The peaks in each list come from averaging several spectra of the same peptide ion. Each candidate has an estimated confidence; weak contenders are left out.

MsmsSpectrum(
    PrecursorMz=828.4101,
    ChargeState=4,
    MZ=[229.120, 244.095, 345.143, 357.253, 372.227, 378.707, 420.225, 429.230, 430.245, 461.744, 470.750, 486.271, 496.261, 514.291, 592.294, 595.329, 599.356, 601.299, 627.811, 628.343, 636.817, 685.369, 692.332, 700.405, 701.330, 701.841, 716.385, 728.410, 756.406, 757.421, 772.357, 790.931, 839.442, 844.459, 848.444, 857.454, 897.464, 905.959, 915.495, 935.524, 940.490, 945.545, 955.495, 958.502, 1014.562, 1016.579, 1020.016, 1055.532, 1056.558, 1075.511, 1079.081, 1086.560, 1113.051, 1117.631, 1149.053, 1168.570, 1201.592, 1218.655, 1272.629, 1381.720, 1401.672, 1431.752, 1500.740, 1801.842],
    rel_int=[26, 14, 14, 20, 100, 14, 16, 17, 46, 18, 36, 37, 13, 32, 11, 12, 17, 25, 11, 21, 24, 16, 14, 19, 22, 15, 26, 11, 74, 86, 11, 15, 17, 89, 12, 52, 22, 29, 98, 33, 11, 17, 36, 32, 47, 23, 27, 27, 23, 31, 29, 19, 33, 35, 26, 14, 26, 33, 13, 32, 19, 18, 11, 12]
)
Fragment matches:
372.227,y3 +PQK
486.271,y4 +N
599.356,y5 +L
700.405,y6 +T
757.421,y7 +G
844.459,y8 +S
915.495,y9 +A
1014.562,y10 +V
1218.655,y12 +GF
1381.720,y13 +Y
790.931,y15(2+) +AK
848.444,y16(2+) +D
905.959,y17(2+) +D
955.495,y18(2+) +V
1020.016,y19(2+) +E
1055.532,y20(2+) +A
1113.051,y21(2+) +D
430.245,b4
628.343,b6 +PT
685.369,b7 +G
756.406,b8 +A
378.707,b8(2+)
857.454,b9 +T
429.230,b9(2+)
958.502,b10 +T
1086.560,b11 +Q
1201.592,b12 +D
601.299,b12(2+)
1272.629,b13 +A
636.817,b13(2+)
1401.672,b14 +E
1500.740,b15 +V
1801.842,b18 +DDA
1075.511,b21(2+) +KYG
1149.053,b22(2+) +F
1168.570,y22-NH3(2+)
839.442,b9-H2O
420.225,b9-H2O(2+)
940.490,b10-H2O
470.750,b10-H2O(2+)
592.294,b12-H2O(2+)
627.811,b13-H2O(2+)
692.332,b14-H2O(2+)
728.410,a8
229.120,internal EV
244.095,internal QD
345.143,internal TQD
496.261,internal KYGF
Proposed sequence: SSRVPTGATTQDAEVDDAKYGFVASGTLNPQK
Confidence: secure, 99%
Competing matches: -
Mods: none
Cleavages seen: 25 of 31
Taxon: Escherichia coli
Residues whose order the peaks leave open: S1-V4, P5-T6, P30-K32

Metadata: Taxon: Escherichia coli. Acquired with HCD fragmentation.